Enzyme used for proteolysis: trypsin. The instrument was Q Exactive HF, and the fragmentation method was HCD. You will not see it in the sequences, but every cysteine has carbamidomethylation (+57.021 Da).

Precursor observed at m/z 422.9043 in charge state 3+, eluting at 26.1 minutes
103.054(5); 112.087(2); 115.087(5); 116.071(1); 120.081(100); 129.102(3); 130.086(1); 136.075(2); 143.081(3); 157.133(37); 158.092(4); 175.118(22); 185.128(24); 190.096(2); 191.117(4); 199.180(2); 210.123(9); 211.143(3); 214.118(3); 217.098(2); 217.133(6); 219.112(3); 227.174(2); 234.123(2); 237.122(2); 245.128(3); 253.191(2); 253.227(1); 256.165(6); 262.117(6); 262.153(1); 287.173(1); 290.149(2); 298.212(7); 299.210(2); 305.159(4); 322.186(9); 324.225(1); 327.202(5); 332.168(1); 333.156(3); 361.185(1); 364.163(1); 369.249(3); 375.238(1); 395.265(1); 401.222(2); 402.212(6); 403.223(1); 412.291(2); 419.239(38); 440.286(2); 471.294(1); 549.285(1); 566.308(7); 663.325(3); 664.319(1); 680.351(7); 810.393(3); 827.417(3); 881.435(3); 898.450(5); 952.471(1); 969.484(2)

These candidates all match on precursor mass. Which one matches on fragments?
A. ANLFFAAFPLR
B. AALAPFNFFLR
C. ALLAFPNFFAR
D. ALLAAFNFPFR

Select D (ALLAAFNFPFR). Match counts for b and y ions: 1 for A, 4 for B, 6 for C and 13 for D.

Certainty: 99%
Matched peaks: 175.118 = y1 | 322.186 = y2 | 419.239 = y3 | 210.123 = y3++ | 566.308 = y4 | 680.351 = y5 | 827.417 = y6 | 898.450 = y7 | 969.484 = y8 | 185.128 = b2 | 298.212 = b3 | 369.249 = b4 | 440.286 = b5 | 158.092 = y1-NH3 | 305.159 = y2-NH3 | 402.212 = y3-NH3 | 549.285 = y4-NH3 | 663.325 = y5-NH3 | 332.168 = y5-NH3++ | 810.393 = y6-NH3 | 881.435 = y7-NH3 | 952.471 = y8-NH3 | 157.133 = a2 | 412.291 = a5 | 115.087 = int. AA-CO | 143.081 = int. AA | 191.117 = int. AF-CO | 199.180 = int. LL-CO | 217.133 = int. FP-CO | 219.112 = int. AF | 227.174 = int. LL | 234.123 = int. FN-CO | 245.128 = int. FP | 256.165 = int. LAA | 262.117 = int. FN | 290.149 = int. AAF | 333.156 = int. AFN | 112.087 = immonium R-NH3 | 120.081 = immonium F